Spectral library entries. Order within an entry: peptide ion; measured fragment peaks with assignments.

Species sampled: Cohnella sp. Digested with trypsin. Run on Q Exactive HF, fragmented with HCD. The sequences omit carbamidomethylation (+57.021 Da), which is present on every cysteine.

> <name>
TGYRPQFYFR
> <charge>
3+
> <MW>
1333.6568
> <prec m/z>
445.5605
          mz    Abundance          Ion
--------------------------------------
     112.087         0.03 immonium R-17
     113.071         0.04
     120.081         0.39   immonium F
     128.107         0.08
     129.102         0.16
     130.086         0.09
     131.081         0.13         a(2)
     134.993         0.18
     136.076         0.18   immonium Y
     141.066         0.07      b(2)-18
     147.113         0.12
     157.134         0.10
     159.078         0.14         b(2)
     175.119         0.24         y(1)
     178.054         0.05
     183.149         0.04
     193.097         0.04
     197.128         0.04
     199.181         0.13
     201.124         0.05
     216.646         0.06
     216.668         0.06
     221.129         0.38
     226.120         0.04      int. PQ
     227.175         0.07
     228.098         0.08
     242.151         0.03
     244.166         0.07
     245.127         0.03
     288.202         0.04
     303.145         0.06
     303.496         0.08
     303.538         0.10
     314.150         0.05
     318.683         0.05
     322.187         0.07         y(2)
     377.194         0.05     int. GYR
     388.699         0.09
     429.220         0.04       y(6)^2
     439.842         0.04
     478.238         0.03         b(4)
     485.248         0.10         y(3)
     507.271         0.10       y(7)^2
     517.267         0.04
     551.320         0.06
     554.300         0.05
     580.293         0.04    y(8)-17^2
     588.315         0.03
     588.802         0.43       y(8)^2
     608.799         0.06    y(9)-17^2
     609.302         0.07  y(9)-17^2+i
     617.197         0.05
     617.312         1.00       y(9)^2
     632.323         0.07         y(4)
     636.364         0.05
     640.331         0.19
     641.333         0.31
     663.380         0.04
     664.322         0.16
     679.336         0.06
     685.376         0.04
     705.374         0.05
     788.405         0.04
     857.425         0.16         y(6)
Confidence: 99%

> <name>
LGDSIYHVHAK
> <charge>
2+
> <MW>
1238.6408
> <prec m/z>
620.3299
          mz    Abundance          Ion
--------------------------------------
     101.108         0.12   immonium K
     110.072         0.41   immonium H
     129.102         0.88      y(1)-18
     130.086         0.44      y(1)-17
     134.994         0.25
     136.076         0.18   immonium Y
     143.082         0.21
     143.118         0.11         a(2)
     145.062         0.12
     147.113         0.58         y(1)
     151.993         0.09
     169.098         0.10
     171.114         0.37         b(2)
     175.119         0.15
     178.054         0.14
     191.086         0.25
     200.139         0.15      y(2)-18
     201.123         0.16      y(2)-17
     210.026         0.14
     214.120         0.17
     216.099         0.27
     218.151         0.52         y(2)
     226.120         0.14
     286.141         0.26         b(3)
     298.576         0.10
     303.513         0.72
     311.135         0.10
     345.177         0.13         a(4)
     355.162         0.34      b(4)-18
     355.210         0.64         y(3)
     373.172         0.33         b(4)
     440.255         0.12
     454.280         0.28         y(4)
     458.261         0.17
     468.251         0.13      b(5)-18
     477.762         0.28       y(8)^2
     486.455         0.10
     497.758         0.10
     535.280         0.31       y(9)^2
     535.771         0.14
     543.773         0.12
     554.773         0.10   y(10)-18^2
     556.288         0.11
     563.792         0.56      y(10)^2
     591.336         0.46         y(5)
     601.783         0.10
     602.307         0.10
     608.309         0.13
     611.314         0.17 precursor-18^2
     664.371         0.19
     690.788         0.17
     691.301         0.12
     715.871         0.20
     716.362         0.21
     730.334         0.14
     746.315         0.12
     753.687         0.16
     754.399         1.00         y(6)
     758.409         0.14
     786.371         0.13         b(7)
     954.516         0.24         y(8)
     955.545         0.11
    1023.514         0.15
    1126.556         0.27        y(10)
Confidence: 99%